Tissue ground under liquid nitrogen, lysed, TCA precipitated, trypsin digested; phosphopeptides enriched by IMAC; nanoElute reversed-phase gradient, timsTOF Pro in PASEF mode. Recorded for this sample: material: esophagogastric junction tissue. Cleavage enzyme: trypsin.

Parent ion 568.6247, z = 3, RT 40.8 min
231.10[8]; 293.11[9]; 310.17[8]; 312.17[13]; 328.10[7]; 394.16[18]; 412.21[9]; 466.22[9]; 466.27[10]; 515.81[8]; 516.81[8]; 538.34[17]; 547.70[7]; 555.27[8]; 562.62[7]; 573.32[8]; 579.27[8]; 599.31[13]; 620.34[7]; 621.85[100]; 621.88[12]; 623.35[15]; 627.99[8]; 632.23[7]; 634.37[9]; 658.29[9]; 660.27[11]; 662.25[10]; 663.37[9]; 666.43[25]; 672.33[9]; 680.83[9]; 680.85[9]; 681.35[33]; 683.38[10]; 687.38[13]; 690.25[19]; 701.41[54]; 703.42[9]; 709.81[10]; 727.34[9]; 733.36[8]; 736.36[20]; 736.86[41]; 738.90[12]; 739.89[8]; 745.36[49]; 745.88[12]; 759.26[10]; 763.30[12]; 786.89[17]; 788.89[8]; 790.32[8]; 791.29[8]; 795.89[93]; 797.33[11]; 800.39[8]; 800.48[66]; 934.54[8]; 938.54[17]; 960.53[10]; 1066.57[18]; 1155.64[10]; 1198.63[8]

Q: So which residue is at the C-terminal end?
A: Arginine, written R.

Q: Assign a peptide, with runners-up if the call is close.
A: ITEYMEHVYLIHR
How sure: very high

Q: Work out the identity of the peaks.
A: 795.89 = y12²⁺; 800.48 = y6; 701.41 = y5; 745.36 = y11²⁺; 736.36 = y11-H2O²⁺; 786.89 = y12-H2O²⁺; 538.34 = y4; 599.31 = y9²⁺; 672.33 = y10-NH3²⁺; 680.85 = y10²⁺; 231.10 = int. TE; 562.62 = precursor-H2O³⁺

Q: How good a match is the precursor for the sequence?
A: From the calculated m/z, 568.6240, an error of +1.3 ppm follows.

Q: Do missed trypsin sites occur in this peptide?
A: Missed sites: 0.

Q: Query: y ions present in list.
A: y4, y5, y6, y9, y10, y11 and y12.

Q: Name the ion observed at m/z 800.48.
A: The ion at m/z 800.48 is y6, corresponding to the last 6 residues (VYLIHR), charge 1+.